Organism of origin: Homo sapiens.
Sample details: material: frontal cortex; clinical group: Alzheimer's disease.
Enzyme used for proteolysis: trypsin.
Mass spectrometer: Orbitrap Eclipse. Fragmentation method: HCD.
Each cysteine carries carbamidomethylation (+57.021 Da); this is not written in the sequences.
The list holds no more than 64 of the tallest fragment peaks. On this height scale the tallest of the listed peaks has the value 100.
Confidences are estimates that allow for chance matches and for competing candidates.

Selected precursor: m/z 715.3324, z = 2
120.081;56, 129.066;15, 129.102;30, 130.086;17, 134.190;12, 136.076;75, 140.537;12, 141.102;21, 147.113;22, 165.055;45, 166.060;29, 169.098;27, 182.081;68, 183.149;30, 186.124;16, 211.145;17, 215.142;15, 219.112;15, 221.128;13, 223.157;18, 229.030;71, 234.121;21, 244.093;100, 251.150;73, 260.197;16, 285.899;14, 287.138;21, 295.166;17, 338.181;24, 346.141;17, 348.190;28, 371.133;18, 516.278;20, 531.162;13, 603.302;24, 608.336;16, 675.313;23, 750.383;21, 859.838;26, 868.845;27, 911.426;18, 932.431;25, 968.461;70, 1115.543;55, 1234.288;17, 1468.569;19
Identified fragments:
147.113 y1 +K
348.190 y3 +NS
608.336 y5 +FL
968.461 y9
1115.543 y10 +F
129.066 b2 +AG
244.093 b3 +D
129.102 y1-18
130.086 y1-17
120.081 imm F
Putative peptide: AGDAFGDTSFLNSK (0.99)
Mods: none | Monoisotopic mass: 1428.6521 Da | Precursor mass error: -1.3 ppm | Backbone bonds with an ion: 7 of 13 | From protein: Cdc42 effector protein 4 (CDC42EP4, Q9H3Q1) | Protein's organism: Homo sapiens | Precursor neutral mass: 1428.650 Da